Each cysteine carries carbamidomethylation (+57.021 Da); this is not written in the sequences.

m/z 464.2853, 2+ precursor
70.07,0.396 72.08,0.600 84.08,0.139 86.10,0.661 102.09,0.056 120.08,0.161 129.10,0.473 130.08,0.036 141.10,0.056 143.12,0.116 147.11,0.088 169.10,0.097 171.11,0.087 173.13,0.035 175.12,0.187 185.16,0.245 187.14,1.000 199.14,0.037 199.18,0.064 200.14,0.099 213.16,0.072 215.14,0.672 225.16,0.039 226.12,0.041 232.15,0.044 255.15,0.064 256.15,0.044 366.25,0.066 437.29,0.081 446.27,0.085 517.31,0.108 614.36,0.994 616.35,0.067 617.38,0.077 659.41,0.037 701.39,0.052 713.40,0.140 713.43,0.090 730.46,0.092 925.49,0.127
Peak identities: {"y1 +R": 175.12, "y4 +LSA": 446.27, "y5 +A": 517.31, "y6 +P": 614.36, "y7 +V": 713.43, "b2 +TI": 215.14, "a2": 187.14, "int PA-CO": 141.10, "int PA": 169.10, "int IV-CO": 185.16, "int IV": 213.16, "imm(P)": 70.07, "imm(V)": 72.08, "imm(L/I)": 86.10}
Shortlist: {"TIVPALSAR": "99%"}
Matched intensity: 69% | Backbone bonds with an ion: 5 of 8 | Source protein: Spatacsin C-terminal domain-containing protein (LOC112288036, A0A2K1JYX4)

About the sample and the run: Conditions of this sample: organism: Physcomitrella patens. The digesting enzyme was trypsin. Instrument: Q Exactive.